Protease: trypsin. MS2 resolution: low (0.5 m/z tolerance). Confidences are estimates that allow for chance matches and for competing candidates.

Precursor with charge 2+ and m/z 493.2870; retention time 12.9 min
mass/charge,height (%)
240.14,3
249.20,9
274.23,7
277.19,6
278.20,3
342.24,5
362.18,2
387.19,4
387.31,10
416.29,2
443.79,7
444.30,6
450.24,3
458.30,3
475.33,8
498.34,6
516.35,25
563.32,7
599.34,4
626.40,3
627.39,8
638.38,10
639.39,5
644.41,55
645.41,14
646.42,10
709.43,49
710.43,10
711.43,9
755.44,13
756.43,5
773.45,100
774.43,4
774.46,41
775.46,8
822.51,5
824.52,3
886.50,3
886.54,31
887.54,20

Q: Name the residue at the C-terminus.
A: It is arginine (R).

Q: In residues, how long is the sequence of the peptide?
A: It has 8 residues.

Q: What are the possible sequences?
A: VLEQELVR
How sure: 99%

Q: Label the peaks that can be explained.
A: y6 (773.45) | y5 (644.41) | y7 (886.54) | y4 (516.35) | y7 isotope (887.54) | y5 isotope (645.41) | y6-H2O (755.44) | y3 (387.31) | y5-NH3 (627.39) | y2 (274.23) | y7 2+ (443.79) | y4-H2O (498.34) | b3 (342.24) | b5 (599.34) | y6 isotope (774.43) | y5-H2O (626.40)

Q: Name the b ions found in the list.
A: b3 and b5.